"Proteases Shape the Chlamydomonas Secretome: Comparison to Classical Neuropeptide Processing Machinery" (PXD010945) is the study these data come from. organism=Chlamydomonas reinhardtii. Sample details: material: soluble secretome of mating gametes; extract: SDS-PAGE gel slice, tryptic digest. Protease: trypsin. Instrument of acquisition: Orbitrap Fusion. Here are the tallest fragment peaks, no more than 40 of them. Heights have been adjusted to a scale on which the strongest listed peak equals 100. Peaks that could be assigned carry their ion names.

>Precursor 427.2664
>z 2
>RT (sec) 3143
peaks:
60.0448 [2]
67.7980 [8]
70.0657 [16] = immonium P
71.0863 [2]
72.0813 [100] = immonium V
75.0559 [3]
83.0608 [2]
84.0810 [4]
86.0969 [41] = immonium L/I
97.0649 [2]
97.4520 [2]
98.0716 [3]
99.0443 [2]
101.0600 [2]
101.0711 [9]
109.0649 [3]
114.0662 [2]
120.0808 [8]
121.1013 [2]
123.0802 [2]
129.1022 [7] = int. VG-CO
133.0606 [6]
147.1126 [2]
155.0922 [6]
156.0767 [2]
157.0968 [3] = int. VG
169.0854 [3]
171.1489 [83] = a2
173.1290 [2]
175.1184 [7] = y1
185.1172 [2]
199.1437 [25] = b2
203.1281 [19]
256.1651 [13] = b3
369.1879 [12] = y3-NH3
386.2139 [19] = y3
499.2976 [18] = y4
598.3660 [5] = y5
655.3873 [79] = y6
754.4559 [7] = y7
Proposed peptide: VVGVLPNR 0.99
Precursor error: +0.1 ppm; Bond coverage: 6 of 7; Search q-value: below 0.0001; Organism: Chlamydomonas reinhardtii